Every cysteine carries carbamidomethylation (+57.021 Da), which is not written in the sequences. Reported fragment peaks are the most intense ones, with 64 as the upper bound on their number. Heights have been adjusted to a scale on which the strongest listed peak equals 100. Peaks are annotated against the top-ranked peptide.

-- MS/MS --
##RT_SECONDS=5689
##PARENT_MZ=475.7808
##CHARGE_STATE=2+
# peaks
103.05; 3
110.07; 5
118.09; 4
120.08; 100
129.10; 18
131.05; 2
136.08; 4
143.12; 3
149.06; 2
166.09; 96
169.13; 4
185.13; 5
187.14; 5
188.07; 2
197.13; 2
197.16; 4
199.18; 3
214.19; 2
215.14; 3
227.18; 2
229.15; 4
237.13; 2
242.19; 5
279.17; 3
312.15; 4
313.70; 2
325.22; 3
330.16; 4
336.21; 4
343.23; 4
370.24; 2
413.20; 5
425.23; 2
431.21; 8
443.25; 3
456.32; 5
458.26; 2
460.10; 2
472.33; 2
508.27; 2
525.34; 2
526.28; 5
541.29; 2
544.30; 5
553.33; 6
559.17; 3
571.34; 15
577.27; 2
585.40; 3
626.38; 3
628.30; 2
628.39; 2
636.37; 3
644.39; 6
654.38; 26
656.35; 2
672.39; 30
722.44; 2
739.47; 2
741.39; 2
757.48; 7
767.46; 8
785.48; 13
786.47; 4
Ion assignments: 166.09 y1; 279.17 y2; 242.19 b2; 343.23 b3; 456.32 b4; 571.34 b5; 672.39 b6; 785.48 b7; 325.22 b3-H2O; 553.33 b5-H2O; 654.38 b6-H2O; 767.46 b7-H2O; 214.19 a2; 644.39 a6; 757.48 a7; 187.14 LT-CO internal; 197.13 LT-H2O internal; 215.14 LT internal; 312.15 TLD-H2O internal; 330.16 TLD internal; 431.21 TLDT internal; 443.25 LTLD internal; 120.08 immonium F
Ranked matches:
#1 KLTLDTIF 0.99
Chemical formula: C45H75N9O13
Mass error: -1.5 ppm
Intensity explained: 73%
Backbone bonds with an ion: 6 of 7
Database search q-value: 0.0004
From protein: Non-selective voltage-gated ion channel VDAC3 (VDAC3, Q9Y277)
Taxon: Homo sapiens
Stretches of unproven order: K1-L2

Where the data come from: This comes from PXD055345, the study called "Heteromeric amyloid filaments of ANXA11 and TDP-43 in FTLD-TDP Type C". Sample origin: Homo sapiens. Experimental condition: material: prefrontal cortex, sarkosyl-insoluble filament extract; clinical group: FTLD-TDP type C; extract: sarkosyl-insoluble, chymotrypsin digest; fraction: 5. Digested with chymotrypsin. The mass spectrometer used was Q Exactive Plus, with HCD as the fragmentation method.